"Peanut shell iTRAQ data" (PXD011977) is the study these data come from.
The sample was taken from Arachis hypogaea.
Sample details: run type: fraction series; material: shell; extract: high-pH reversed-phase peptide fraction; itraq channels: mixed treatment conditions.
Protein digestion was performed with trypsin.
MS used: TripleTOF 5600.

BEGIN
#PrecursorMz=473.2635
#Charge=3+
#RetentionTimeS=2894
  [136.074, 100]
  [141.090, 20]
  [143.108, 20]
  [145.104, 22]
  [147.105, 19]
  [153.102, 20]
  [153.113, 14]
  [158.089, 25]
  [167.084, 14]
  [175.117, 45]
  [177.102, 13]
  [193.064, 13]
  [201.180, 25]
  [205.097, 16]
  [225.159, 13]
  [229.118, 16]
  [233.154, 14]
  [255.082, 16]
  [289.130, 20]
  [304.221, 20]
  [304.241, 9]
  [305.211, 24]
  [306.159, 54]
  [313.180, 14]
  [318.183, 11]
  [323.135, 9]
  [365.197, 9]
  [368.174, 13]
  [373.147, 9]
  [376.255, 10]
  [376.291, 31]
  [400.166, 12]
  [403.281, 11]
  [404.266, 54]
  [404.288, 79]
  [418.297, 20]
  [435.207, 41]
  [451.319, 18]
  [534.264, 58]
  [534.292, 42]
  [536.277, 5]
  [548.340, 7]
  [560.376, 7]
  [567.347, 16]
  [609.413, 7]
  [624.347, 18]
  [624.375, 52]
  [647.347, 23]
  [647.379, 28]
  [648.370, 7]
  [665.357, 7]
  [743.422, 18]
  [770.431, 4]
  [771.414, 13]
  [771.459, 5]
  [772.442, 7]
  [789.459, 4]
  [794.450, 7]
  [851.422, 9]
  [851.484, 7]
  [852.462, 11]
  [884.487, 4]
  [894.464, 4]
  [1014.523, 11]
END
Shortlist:
* (+304.21)-VYGFIVEMR 99%
Mods: an iTRAQ 8-plex tag on the N-terminus
Elemental formula: C59[13C]7H104N15[15N]O16S
Calculated mass: 1416.7742 Da
Mass error: -3.9 ppm
Explained intensity: 46%
Bonds covered: 8 of 8
Neutral mass: 1416.769 Da
Annotation: 136.07 immonium Y | 404.29 b1 | 534.26 y4 | 306.16 y2 | 624.38 b3 | 175.12 y1 | 435.21 y3 | 376.29 a1 | 647.35 y5 | 289.13 y2-NH3 | 229.12 int(VE) | 567.35 b2 | 205.10 int(GF) | 177.10 int(GF-CO) | 318.18 int(GFI) | 1014.52 y8